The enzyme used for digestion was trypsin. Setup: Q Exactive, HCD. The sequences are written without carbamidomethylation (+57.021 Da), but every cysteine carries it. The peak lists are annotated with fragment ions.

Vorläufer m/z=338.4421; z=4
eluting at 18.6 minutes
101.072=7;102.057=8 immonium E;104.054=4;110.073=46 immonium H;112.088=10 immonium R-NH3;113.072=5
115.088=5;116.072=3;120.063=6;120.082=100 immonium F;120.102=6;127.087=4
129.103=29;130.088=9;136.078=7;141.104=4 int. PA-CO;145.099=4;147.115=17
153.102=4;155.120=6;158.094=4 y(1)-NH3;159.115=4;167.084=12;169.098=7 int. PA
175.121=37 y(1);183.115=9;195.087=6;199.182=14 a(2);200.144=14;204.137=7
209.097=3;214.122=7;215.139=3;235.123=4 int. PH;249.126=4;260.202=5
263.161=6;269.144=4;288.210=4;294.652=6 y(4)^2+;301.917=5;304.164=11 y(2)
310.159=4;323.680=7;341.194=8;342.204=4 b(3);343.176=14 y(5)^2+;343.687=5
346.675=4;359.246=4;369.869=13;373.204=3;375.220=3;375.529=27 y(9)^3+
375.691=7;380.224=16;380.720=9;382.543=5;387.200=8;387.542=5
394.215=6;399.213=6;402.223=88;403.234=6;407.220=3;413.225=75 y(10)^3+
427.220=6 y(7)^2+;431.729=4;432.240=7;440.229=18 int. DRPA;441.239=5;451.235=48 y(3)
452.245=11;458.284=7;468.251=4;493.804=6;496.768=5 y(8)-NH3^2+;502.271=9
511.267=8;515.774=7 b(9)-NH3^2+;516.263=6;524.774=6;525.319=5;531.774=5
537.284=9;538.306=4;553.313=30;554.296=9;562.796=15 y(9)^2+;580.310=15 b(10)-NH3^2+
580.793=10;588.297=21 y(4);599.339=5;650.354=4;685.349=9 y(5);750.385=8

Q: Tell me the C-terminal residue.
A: R = arginine.

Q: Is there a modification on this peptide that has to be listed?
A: Nope.

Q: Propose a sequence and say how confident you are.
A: LIDRPAPHFER (confidence 99%)

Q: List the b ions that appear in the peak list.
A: b3.